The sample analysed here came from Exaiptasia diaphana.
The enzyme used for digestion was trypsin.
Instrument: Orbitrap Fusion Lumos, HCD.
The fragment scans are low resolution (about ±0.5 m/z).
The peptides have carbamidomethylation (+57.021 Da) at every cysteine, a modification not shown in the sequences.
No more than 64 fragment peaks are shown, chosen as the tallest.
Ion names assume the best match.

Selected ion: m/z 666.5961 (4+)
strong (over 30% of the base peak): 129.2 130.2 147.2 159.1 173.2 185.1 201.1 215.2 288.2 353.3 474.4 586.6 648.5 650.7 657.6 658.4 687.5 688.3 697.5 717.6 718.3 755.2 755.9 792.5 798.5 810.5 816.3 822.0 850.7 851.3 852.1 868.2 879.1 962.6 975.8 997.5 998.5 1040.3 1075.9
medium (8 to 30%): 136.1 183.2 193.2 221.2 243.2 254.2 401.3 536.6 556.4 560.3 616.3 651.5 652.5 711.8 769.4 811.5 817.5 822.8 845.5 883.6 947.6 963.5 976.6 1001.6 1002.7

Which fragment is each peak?
m/z 147.2: y1
m/z 560.3: y5
m/z 697.5: y6
m/z 810.5: y7
m/z 947.6: y8
m/z 817.5: y14 2+
m/z 868.2: y15 2+
m/z 975.8: y17 2+
m/z 1040.3: y18 2+
m/z 1075.9: y19 2+
m/z 717.6: y19 3+
m/z 755.2: y20 3+
m/z 798.5: y21 3+
m/z 822.0: y22 3+
m/z 201.1: b2
m/z 401.3: b4
m/z 129.2: y1-H2O
m/z 183.2: b2-H2O
m/z 254.2: b3-H2O
m/z 173.2: a2

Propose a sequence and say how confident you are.
LSAELAESKTDNTKLDHLHAENVK
Conf.: secure

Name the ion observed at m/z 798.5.
m/z 798.5 is y21 3+: the last 21 residues (ELAESKTDNTKLDHLHAENVK), charge 3+.